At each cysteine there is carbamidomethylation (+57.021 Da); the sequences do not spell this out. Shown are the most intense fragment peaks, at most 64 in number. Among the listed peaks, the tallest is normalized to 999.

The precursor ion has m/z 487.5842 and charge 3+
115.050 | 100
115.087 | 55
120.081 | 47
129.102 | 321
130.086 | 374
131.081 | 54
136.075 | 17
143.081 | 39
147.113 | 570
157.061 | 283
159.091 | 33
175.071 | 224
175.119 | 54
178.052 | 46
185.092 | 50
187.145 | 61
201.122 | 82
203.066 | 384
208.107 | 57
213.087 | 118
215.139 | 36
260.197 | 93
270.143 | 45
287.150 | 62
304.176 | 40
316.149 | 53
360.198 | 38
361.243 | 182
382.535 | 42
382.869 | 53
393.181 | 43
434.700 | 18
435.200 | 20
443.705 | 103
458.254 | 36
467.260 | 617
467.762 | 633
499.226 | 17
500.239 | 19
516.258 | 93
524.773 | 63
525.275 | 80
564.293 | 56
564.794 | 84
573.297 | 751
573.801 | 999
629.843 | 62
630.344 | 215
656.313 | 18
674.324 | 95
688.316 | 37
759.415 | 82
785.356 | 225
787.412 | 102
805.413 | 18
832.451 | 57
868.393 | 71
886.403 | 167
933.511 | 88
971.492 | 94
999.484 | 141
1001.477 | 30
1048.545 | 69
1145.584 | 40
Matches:
1) SDIPDFRPGDTLK [99%]
Molecular formula: C64H101N17O22 | Theoretical neutral mass: 1459.7307 Da | Precursor error: +0.0 ppm | Share of listed intensity explained: 72% | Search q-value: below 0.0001 | Protein's organism: Amycolatopsis mediterranei | Neutral mass: 1459.731 Da | Residues whose order the peaks leave open: S1-D2, F6-R7, P8-D10
Peaks accounted for:
573.801  y10++ 13C
573.297  y10++
467.762  y8++ 13C
467.260  y8++
147.113  y1
203.066  b2
130.086  y1-NH3
129.102  y1-H2O
175.071  a2
630.344  y6
361.243  y3
213.087  int(PD)
260.197  y2
516.258  int(PDFR)
933.511  y8
525.275  y9++ 13C
1048.545  y9
524.773  y9++
629.843  y11++
187.145  int(TL-CO)
564.293  y10-H2O++
382.869  y10+++ 13C
316.149  b3
185.092  int(PD-CO)
120.081  imm F
382.535  y10+++
1145.584  y10
304.176  int(FR)
215.139  int(TL)

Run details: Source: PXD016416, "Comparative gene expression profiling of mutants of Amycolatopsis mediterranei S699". Organism of origin: Amycolatopsis mediterranei S699. Conditions of this sample: material: cells. Peptides were produced with trypsin as the protease. Run on Q Exactive.